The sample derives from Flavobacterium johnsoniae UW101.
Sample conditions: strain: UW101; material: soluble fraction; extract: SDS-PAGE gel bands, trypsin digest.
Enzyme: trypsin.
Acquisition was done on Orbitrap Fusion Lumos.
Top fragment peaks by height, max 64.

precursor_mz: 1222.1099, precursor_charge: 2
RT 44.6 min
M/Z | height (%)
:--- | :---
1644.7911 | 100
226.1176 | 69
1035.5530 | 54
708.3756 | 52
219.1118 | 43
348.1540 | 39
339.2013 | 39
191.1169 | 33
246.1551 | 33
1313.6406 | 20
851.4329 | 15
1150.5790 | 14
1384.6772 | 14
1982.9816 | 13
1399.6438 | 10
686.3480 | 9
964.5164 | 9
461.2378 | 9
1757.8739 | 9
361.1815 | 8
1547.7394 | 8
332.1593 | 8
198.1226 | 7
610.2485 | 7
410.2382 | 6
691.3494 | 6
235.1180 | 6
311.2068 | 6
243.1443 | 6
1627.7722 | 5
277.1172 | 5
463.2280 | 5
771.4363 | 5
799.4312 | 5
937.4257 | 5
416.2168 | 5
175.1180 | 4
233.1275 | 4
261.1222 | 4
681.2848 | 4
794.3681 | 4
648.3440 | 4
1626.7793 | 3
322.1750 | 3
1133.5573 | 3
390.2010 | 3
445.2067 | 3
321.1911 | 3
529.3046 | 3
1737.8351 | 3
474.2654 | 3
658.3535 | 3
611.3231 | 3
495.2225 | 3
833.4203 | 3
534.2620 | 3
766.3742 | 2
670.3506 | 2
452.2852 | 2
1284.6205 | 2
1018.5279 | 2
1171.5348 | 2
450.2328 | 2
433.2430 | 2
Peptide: AFELPQLPYAYDALE[Methyl]PHIDAR
Probability correct: 90%
Molecular formula: C114H167N27O33 | Matched intensity: 91% | Bonds covered: 18 of 20 | Stretches of unproven order: A1-F2, P5-Q6
Fragment assignments: 175.12 = y1+ | 191.12 = a2+ | 198.12 = internal PQ-CO | 219.11 = b2+ | 226.12 = internal PQ | 233.13 = internal PY-CO | 235.12 = internal PH | 246.16 = y2+ | 261.12 = internal PY | 277.12 = internal FE | 332.16 = internal PYA | 339.20 = internal LPQ | 348.15 = b3+ | 361.18 = y3+ | 390.20 = internal FEL | 433.24 = a4+ | 452.29 = internal LPQL | 461.24 = b4+ | 463.23 = internal PHID | 474.27 = y4+ | 495.22 = internal PYAY | 534.26 = internal PHIDA | 610.25 = internal PYAYD | 611.32 = y5+ | 658.35 = a6+ | 670.35 = internal PQLPYA | 681.28 = internal PYAYDA | 686.35 = b6+ | 691.35 = y6-NH3+ | 708.38 = y6+ | 771.44 = a7+ | 799.43 = b7+ | 833.42 = y7-H2O+ | 851.43 = y7+ | 964.52 = y8+ | 1018.53 = y9-NH3+ | 1035.55 = y9+ | 1133.56 = y10-NH3+ | 1150.58 = y10+ | 1313.64 = y11+ | 1384.68 = y12+ | 1547.74 = y13+ | 1626.78 = y14-H2O+ | 1627.77 = y14-NH3+ | 1644.79 = y14+ | 1757.87 = y15+ | 1982.98 = y17+